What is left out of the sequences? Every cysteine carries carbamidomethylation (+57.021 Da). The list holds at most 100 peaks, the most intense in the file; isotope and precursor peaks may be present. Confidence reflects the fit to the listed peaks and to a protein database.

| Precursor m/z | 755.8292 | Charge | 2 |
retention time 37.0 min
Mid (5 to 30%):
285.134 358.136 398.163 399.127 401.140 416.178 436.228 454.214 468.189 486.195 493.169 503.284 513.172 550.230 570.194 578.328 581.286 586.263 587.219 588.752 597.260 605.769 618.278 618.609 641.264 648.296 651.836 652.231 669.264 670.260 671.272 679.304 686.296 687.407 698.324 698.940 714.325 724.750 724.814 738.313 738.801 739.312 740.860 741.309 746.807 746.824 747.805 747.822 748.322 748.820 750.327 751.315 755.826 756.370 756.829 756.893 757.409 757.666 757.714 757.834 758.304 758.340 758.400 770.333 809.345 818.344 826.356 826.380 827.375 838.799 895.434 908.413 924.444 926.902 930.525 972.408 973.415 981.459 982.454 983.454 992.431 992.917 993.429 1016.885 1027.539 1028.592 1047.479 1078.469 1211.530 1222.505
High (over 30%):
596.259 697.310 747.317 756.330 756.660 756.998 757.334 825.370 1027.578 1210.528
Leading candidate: WNDNGVQTCFNR, 99%
PTMs: only the fixed ones; Formula: C63H91N21O21S; Calculated mass: 1509.6419 Da; Precursor error: +1.3 ppm; Intensity explained: 35%; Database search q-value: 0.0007; Measured neutral mass: 1509.644 Da; Termini: one end was not made by the enzyme; Stretches of unproven order: W1-N2, D3-N4, N11-R12
Ion assignments: [(436.228, "y3"), (596.259, "y4"), (697.310, "y5"), (825.370, "y6"), (924.444, "y7"), (981.459, "y8"), (1210.528, "y10"), (605.769, "y10^2"), (587.219, "b5"), (686.296, "b6"), (1222.505, "b10"), (679.304, "y5-18"), (454.214, "y7-17^2"), (1078.469, "y9-17"), (399.127, "b3-17"), (513.172, "b4-17"), (570.194, "b5-17"), (669.264, "b6-17"), (746.824, "p-18^2"), (747.317, "p-17^2"), (755.826, "p^2"), (401.140, "internal-NDNG"), (597.260, "y4 isotope"), (747.822, "p-17^2 isotope"), (748.322, "p-17^2 2nd isotope"), (748.820, "p-17^2 3rd isotope"), (826.380, "y6 isotope"), (982.454, "y8 isotope"), (983.454, "y8 2nd isotope"), (1211.530, "y10 isotope")]

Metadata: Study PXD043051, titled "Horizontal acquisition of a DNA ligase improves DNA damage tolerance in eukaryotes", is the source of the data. Sample organism: Adineta vaga. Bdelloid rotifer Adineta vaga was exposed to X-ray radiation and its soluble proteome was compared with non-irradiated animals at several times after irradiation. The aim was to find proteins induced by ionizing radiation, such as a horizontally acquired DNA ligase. Sample conditions: material: whole animal soluble protein extract. Peptides were generated by digestion with trypsin. Instrument used: timsTOF Pro.